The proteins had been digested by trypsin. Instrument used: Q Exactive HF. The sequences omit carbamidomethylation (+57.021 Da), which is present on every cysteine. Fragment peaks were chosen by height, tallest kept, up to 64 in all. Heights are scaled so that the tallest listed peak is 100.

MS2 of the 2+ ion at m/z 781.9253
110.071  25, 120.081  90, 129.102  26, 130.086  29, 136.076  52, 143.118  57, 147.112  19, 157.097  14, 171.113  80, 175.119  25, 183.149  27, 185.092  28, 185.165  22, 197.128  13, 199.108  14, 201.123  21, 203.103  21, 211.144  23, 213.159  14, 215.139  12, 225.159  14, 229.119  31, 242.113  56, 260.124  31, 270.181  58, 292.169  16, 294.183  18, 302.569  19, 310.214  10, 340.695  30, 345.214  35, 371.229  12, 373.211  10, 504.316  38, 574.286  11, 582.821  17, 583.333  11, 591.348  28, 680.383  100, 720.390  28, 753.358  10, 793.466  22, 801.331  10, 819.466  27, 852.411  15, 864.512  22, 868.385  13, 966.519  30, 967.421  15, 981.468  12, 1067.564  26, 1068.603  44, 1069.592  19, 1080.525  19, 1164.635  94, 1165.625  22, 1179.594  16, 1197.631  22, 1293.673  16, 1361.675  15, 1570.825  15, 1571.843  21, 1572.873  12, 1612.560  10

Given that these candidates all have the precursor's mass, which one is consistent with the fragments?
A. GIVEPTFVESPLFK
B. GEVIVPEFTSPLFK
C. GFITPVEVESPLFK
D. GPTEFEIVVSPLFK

Option: A; peptide: GIVEPTFVESPLFK. Matching the b and y ions to the spectrum gives 13 for A, 6 for B, 6 for C and 4 for D.

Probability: 99%
Fragment matches:
* 120.08 = Imm-F
* 129.10 = y1-H2O
* 130.09 = y1-NH3
* 143.12 = a2
* 147.11 = y1
* 171.11 = b2
* 270.18 = b3
* 294.18 = y2
* 504.32 = y4
* 574.29 = int PTFVE
* 582.82 = y10++
* 591.35 = y5
* 720.39 = y6
* 819.47 = y7
* 966.52 = y8
* 1067.56 = y9
* 1164.64 = y10
* 1293.67 = y11